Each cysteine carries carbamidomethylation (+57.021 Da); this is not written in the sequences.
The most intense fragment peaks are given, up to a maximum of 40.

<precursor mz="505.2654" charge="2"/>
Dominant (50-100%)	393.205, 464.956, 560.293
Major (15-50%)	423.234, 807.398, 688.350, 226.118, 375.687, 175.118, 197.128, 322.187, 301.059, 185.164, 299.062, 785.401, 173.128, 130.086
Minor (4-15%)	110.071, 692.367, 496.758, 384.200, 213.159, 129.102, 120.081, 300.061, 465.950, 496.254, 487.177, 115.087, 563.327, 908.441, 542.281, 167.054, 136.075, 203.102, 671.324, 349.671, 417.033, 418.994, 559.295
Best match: (-17.03)-QLPQHTFR
ID confidence: 99%
Could also be: none in contention
Modified residues: cyclisation to pyroglutamate on the N-terminus | Molecular formula: C46H68N14O12 | Monoisotopic mass: 1008.5141 Da | Matched intensity: 48% | Bonds covered: 5 of 7 | Source protein: Geranylgeranyl transferase type-2 subunit alpha (RABGGTA, Q92696) | Organism: Homo sapiens
Labelled peaks:
y(1) +R 175.118
y(2) +F 322.187
y(3) +T 423.234
y(4) +H 560.293
y(6) +PQ 785.401
y(6)²⁺ 393.205
y(4)-H2O 542.281
y(6)-H2O²⁺ 384.200
a(2) 197.128
precursor-H2O²⁺ 496.254
int. PQ 226.118
imm H 110.071
imm F 120.081
precursor-H2O²⁺ isotope 496.758
Probable second peptide in the scan: TTDEQLFR (2+), giving b(2) 203.102, y(4) 563.327, y(5) 692.367, y(6) 807.398, y(7) 908.441

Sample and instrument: Organism of origin: Homo sapiens. The method of fragmentation was HCD.